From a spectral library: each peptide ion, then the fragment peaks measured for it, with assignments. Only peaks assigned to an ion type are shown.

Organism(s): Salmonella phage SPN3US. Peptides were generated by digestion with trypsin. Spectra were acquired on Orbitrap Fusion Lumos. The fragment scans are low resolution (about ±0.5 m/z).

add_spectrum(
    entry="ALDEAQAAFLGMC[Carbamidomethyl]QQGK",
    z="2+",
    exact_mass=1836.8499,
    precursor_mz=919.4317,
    mz_array=[157.22,185.19,204.20,300.25,314.26,315.27,332.20,401.24,429.26,443.28,460.28,472.29,482.33,500.33,603.39,620.33,621.35,628.30,699.35,751.34,791.34,808.41,1068.51,1069.59,1139.55,1210.69],
    intensity_array=[46,33,32,57,16,34,39,26,38,39,26,19,22,35,14,64,30,19,21,30,17,100,49,71,38,31],
    label=["a2","b2","y2","b3","y3-H2O","y3-NH3","y3","a4","b4","y4-NH3","y4","a5","b5-H2O","b5","y5-NH3","y5","y5 13C","b6","b7","y6","y7-NH3","y7","y9","b11-H2O","y10","y11"]
)
Estimated probability: 0.99

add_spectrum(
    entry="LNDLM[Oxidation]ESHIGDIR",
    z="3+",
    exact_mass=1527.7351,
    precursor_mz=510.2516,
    mz_array=[110.12,175.17,228.20,288.28,343.26,428.35,439.24,460.31,537.42,573.40,593.90,651.42,708.47,710.39,797.46,926.55],
    intensity_array=[26,34,14,100,13,12,12,29,18,19,15,14,20,20,15,15],
    label=["H immonium","y1","b2","y2","b3","a4","b4-NH3","y4","y9²⁺","y5","y10²⁺","y11²⁺","y12²⁺","y6","y7","y8"]
)
Estimated probability: 0.99

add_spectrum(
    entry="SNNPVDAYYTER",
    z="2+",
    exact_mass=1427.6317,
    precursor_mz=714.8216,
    mz_array=[174.14,175.18,184.14,185.14,202.13,298.16,299.14,304.32,316.19,388.27,396.26,405.23,413.25,495.24,551.27,557.35,568.34,614.33,681.36,698.48,706.06,731.40,732.42,802.42,803.40,899.46,917.45,918.47,1016.47,1017.49,1113.50,1114.51,1227.57],
    intensity_array=[6,19,6,16,69,4,19,5,15,4,7,15,5,6,6,24,28,5,4,5,10,38,5,54,5,6,86,10,27,4,100,10,7],
    label=["a2","y1","b2-H2O","b2-NH3","b2","b3-H2O","b3-NH3","y2","b3","y3-NH3","b4-NH3","y3","b4","b5-NH3","y4-NH3","y9²⁺","y4","y10²⁺","b7-NH3","b7","prec-H2O²⁺","y5","y5 13C","y6","y6 13C","y7-H2O","y7","y7 13C","y8","y8 13C","y9","y9 13C","y10"]
)
Estimated probability: 0.99